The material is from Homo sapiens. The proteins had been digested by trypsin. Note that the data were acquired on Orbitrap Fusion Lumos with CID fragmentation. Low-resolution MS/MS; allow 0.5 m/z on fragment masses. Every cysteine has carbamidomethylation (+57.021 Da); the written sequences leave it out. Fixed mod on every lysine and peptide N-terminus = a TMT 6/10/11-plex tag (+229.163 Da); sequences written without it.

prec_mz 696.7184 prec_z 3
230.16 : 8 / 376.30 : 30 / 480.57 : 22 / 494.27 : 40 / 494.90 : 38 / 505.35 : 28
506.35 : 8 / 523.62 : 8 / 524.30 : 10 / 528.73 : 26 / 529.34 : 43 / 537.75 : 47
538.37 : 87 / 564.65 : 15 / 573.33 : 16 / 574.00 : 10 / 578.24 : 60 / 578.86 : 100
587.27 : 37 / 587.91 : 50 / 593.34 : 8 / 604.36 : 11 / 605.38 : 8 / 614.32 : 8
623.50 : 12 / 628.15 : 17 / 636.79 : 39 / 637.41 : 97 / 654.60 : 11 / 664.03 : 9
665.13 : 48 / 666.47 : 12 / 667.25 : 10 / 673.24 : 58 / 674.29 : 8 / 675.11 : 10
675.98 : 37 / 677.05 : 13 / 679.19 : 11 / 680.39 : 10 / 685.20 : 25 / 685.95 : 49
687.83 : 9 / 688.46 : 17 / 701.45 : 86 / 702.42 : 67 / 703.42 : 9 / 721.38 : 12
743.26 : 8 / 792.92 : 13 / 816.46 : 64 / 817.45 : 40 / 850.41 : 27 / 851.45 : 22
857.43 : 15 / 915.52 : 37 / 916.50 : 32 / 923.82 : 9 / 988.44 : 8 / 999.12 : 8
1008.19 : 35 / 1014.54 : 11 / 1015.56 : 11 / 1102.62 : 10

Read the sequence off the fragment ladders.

The 3+ precursor ion, m/z 696.7184, has neutral mass 2087.133 Da.

y series | from C-terminus | start H2O + H+ (19.018):
y1 376.30: +357.28 = K(+229.16)
y2 505.35: +129.05 = E
y3 604.36: +99.01 = V
y4 701.45: +97.09 = P
y5 816.46: +115.01 = D
y6 915.52: +99.06 = V
y7 1014.54: +99.02 = V
Intact peptide (MH+) less the final y ion: 1073.60 = an open gap

b ladder, starting at 1.007 for a proton, read from the N-terminus:
b2 494.27: +493.26 = tentatively T + Y, after taking off the terminal +229.16, order unknown
b3 593.34: +99.07 = V
b4 721.38: +128.04 = Q
b5 850.41: +129.03 = E

b 850.41 plus y 1014.54 differs from the neutral mass plus two protons by 224.20 = tentatively H + S, order unknown

The steps fix <493.26>VQE<224.20>VVDPVEK, where a mass stands for residues that they leave open.

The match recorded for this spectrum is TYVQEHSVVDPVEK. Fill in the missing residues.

493.26 Da is [TMT6plex]-TY, whose residues add up to 493.274.
224.20 Da is HS, whose residues add up to 224.091.
Calculated mass 2087.130 Da; observed 2087.133 Da.

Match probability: 99%
What each peak is:
376.30 → y1
494.27 → b2
505.35 → y2
506.35 → y2 isotope
528.73 → b7-H2O²⁺
537.75 → b7²⁺
587.27 → b8²⁺
593.34 → b3
604.36 → y3
636.79 → b9²⁺
701.45 → y4
721.38 → b4
743.26 → b11²⁺
792.92 → b12²⁺
816.46 → y5
817.45 → y5 isotope
850.41 → b5
857.43 → b13²⁺
915.52 → y6
1014.54 → y7